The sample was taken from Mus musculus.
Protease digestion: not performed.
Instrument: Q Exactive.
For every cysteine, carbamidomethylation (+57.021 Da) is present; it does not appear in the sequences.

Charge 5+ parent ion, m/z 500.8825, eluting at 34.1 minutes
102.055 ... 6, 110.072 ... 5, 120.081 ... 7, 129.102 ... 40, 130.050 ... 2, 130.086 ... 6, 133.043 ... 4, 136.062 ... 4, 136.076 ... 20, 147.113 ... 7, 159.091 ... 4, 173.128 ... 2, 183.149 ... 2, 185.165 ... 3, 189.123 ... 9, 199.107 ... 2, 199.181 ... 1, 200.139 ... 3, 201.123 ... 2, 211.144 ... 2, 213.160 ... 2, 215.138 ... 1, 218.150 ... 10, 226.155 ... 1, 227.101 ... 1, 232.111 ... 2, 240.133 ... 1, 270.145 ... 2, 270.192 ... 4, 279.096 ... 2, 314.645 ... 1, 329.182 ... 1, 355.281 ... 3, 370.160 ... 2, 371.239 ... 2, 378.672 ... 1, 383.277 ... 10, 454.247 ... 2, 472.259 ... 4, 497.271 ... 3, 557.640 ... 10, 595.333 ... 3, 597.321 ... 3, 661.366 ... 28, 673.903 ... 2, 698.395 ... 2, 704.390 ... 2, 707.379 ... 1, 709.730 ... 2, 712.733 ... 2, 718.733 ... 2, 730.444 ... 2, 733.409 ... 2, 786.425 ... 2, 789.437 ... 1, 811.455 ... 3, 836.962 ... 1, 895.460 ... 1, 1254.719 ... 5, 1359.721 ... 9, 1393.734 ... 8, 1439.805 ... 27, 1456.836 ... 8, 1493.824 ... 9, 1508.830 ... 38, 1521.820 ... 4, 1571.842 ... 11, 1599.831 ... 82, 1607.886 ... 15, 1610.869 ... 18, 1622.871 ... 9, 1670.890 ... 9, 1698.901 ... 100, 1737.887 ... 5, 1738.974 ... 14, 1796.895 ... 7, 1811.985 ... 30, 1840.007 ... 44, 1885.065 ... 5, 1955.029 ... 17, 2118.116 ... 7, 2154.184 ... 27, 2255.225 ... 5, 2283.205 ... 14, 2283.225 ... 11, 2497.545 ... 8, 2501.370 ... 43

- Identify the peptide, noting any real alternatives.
  RLIYDTKGRFAVHRITPEEAK
Reliability: secure
Other contenders: nothing close

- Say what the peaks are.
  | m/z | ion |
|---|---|
| 1840.007 | y16+ |
| 129.102 | y1-H2O+ |
| 661.366 | b5+ |
| 2154.184 | b18+ |
| 136.076 | immonium Y |
| 1610.869 | y14+ |
| 1955.029 | y17+ |
| 1738.974 | y15+ |
| 2283.225 | b19+ |
| 383.277 | b3+ |
| 218.150 | y2+ |
| 147.113 | y1+ |
| 120.081 | immonium F |
| 2118.116 | y18+ |
| 130.086 | y1-NH3+ |
| 102.055 | immonium E |
| 110.072 | immonium H |
| 2255.225 | a19+ |
| 270.192 | b2+ |
| 472.259 | y8++ |
| 200.139 | y2-H2O+ |
| 355.281 | a3+ |
| 718.733 | b18+++ |
| 201.123 | y2-NH3+ |
| 371.239 | int. RIT |
| 329.182 | y3-H2O+ |
Likely also present: SRRAEEKIKGVGGACVLVA [z=4] - y2+ 189.123, b11+ 1254.719, b14+ 1439.805, b15+ 1599.831, b16+ 1698.901, b17+ 1811.985